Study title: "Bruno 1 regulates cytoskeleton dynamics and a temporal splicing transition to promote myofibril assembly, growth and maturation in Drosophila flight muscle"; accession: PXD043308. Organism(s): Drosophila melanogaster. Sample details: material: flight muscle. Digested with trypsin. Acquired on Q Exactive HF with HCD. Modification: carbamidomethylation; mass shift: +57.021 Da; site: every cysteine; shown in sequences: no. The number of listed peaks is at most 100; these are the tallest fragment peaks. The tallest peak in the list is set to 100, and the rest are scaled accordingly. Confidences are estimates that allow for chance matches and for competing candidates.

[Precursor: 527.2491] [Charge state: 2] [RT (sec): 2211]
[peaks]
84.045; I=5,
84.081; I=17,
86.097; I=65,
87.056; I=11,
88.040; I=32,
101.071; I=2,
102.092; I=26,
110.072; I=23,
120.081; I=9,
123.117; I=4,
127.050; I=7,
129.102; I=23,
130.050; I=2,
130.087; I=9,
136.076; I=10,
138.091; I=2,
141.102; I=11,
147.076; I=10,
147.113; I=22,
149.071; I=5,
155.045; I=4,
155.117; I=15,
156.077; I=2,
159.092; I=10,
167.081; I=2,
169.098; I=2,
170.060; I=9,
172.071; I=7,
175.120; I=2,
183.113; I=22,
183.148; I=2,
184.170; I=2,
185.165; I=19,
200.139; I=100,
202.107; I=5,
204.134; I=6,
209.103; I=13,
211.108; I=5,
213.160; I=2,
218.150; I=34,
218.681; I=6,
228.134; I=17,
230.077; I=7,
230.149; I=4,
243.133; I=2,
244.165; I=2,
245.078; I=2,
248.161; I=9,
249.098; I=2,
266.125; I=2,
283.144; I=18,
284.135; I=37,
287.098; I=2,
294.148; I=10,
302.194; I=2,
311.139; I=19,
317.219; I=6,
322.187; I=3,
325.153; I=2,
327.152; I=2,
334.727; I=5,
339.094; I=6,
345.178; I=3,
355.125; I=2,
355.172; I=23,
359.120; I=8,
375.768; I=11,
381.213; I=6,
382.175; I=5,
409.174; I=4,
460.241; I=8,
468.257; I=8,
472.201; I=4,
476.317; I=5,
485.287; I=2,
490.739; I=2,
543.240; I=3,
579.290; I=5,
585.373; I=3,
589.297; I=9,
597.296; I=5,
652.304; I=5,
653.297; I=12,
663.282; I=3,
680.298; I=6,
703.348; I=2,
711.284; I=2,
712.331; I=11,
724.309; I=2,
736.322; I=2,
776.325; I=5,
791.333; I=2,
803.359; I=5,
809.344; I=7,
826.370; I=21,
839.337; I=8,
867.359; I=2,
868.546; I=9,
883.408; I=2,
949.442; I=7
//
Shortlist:
  NLNDEIAHQ, very high
Molecular formula: C43H68N14O17
Theoretical neutral mass: 1052.4887 Da
Matched intensity: 43%
Bond coverage: 7 of 8
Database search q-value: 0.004
Measured neutral mass: 1052.484 Da
Cleavage: one end was not made by the enzyme
Peaks accounted for: 84.045 imm(E-H2O) | 86.097 imm(L/I) | 87.056 a_1 | 88.040 imm(D) | 101.071 imm(Q) | 110.072 imm(H) | 130.050 y_1-NH3 | 147.076 y_1 | 200.139 a_2 | 211.108 b_2-NH3 | 228.134 b_2 | 266.125 y_2-H2O | 284.135 y_2 | 322.187 IAH internal | 325.153 b_3-NH3 | 355.172 y_3 | 359.120 NDE internal | 468.257 y_4 | 472.201 LNDE internal | 579.290 y_5-H2O | 597.296 y_5 | 712.331 y_6 | 809.344 y_7-NH3 | 826.370 y_7